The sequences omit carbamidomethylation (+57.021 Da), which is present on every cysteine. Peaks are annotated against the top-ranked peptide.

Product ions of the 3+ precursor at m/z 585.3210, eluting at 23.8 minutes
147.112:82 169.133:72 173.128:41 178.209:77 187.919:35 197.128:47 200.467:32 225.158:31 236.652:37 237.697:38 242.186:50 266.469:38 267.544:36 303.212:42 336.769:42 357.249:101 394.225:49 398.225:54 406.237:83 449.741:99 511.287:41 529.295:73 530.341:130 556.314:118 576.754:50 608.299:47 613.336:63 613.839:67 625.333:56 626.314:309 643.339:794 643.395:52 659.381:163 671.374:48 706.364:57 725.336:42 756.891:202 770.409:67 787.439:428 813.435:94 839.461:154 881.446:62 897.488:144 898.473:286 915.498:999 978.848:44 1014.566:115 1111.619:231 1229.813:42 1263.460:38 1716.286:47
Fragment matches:
mz,ion
147.112,y1
303.212,y2
530.341,y4
659.381,y5
787.439,y6
394.225,y6^2+
915.498,y7
1014.566,y8
1111.619,y9
556.314,y9^2+
613.336,y10^2+
706.364,y12^2+
756.891,y13^2+
813.435,y14^2+
242.186,b2
529.295,b5
643.339,b6
839.461,b8
770.409,y6-NH3
897.488,y7-H2O
898.473,y7-NH3
449.741,y7-NH3^2+
225.158,b2-NH3
511.287,b5-H2O
625.333,b6-H2O
626.314,b6-NH3
169.133,int. PV-CO
197.128,int. PV
613.839,y10^2+ isotope
Best candidate: KLTADNPVQQENLRK
Match probability: 0.99
Runners-up: none
Mods: none
Chemical formula: C74H128N24O25
Matched intensity: 82%
Backbone bonds with an ion: 12 of 14
Source protein: histidine kinase (Fjoh_2316, A5FHH5)
Position in protein: 100-114
Protein's organism: Flavobacterium johnsoniae
Order not shown by the fragments: A4-D5, N12-L13

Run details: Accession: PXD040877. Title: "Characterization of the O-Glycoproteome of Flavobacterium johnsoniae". Organism of origin: Flavobacterium johnsoniae UW101. Sample details: strain: UW101; extract: SDS-PAGE gel bands, trypsin digest. Protein cleavage by trypsin. What were the spectra measured on? Orbitrap Fusion Lumos.